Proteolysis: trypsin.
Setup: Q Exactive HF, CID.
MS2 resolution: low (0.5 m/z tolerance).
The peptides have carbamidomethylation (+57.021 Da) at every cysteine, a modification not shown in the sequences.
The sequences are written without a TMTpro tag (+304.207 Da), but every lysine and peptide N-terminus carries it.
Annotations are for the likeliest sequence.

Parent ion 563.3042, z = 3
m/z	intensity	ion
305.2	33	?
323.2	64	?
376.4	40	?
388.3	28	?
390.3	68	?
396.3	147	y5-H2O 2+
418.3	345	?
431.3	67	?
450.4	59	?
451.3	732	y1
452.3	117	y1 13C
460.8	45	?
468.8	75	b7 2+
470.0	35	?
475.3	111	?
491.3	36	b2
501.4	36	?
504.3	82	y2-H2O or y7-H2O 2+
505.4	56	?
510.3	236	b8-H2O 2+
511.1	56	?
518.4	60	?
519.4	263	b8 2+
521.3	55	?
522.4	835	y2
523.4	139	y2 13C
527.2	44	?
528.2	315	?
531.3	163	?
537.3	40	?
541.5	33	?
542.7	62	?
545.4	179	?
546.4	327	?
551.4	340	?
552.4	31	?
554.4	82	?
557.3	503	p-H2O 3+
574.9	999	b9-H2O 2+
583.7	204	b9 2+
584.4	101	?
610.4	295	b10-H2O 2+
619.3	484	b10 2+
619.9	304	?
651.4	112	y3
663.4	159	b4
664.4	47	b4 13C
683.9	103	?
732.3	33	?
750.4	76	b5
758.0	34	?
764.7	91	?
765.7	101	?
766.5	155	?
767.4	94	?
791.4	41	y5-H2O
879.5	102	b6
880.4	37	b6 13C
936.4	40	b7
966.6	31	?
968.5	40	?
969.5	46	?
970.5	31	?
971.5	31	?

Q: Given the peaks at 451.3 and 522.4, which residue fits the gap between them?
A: A difference of 71.1 is observed; it matches alanine (A), residue mass 71.0.

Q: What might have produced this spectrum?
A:
#1 GETASEGTEAK, probability 99%

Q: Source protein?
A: WD repeat and HMG-box DNA-binding protein 1 (WDHD1, O75717), residues 1071 to 1081.

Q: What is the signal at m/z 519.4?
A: That peak, m/z 519.4, is b8 2+: the first 8 residues (GETASEGT), charge 2+.